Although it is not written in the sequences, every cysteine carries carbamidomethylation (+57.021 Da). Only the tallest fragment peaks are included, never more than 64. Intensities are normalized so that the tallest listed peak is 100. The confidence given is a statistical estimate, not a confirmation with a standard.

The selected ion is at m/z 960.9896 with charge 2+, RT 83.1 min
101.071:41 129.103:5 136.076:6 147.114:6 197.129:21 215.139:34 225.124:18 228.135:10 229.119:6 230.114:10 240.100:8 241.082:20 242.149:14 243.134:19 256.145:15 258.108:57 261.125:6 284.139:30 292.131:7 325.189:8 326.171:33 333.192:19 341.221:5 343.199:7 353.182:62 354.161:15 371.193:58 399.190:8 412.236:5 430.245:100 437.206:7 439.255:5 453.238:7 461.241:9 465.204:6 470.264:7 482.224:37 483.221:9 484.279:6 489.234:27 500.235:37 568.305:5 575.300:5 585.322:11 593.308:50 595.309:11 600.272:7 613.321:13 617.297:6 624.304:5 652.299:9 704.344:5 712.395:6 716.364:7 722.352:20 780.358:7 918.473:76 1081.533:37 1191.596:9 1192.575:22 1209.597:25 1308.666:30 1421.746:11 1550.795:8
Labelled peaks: 430.245 (y3), 918.473 (y7), 353.182 (b3-H2O), 371.193 (b3), 258.108 (internal-QE), 593.308 (y4), 101.071 (imm Q), 482.224 (b4-H2O), 1081.533 (y8), 500.235 (b4), 215.139 (a2), 326.171 (internal-PVE), 1308.666 (y10), 284.139 (internal-PW), 489.234 (internal-YPVE), 1209.597 (y9), 1192.575 (y9-NH3), 197.129 (internal-PV), 722.352 (y5), 243.134 (b2), 333.192 (y2), 225.124 (b2-H2O), 256.145 (internal-PW-CO), 242.149 (internal-LQ), 613.321 (b5), 1421.746 (y11), 595.309 (b5-H2O), 585.322 (a5), 228.135 (internal-VQ), 230.114 (internal-QE-CO), 1550.795 (y12), 240.100 (internal-QE-H2O), 343.199 (a3), 292.131 (internal-QY), 470.264 (internal-QELV), 147.114 (y1), 712.395 (b6), 484.279 (internal-LQEL), 261.125 (internal-YP), 136.076 (imm Y), 229.119 (internal-VE), 341.221 (internal-LVQ), 704.344 (y5-H2O), 575.300 (y4-H2O), 412.236 (y3-H2O), 129.103 (y1-H2O)
Proposed peptide: ELQELVQYPVEYPWK (confidence 99%)
Modifications: none
Chemical formula: C92H133N19O26
Precursor mass error: -1.2 ppm
Matched intensity: 88%
Cleavages seen: 12 of 14

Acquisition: Conditions of this sample: organism: Blastocrithidia nonstop; strain: p57; material: cells; extract: tryptic peptides (FASP). Peptides were produced with trypsin as the protease. The fragmentation method was HCD, and the measurements were made on LTQ Orbitrap Elite.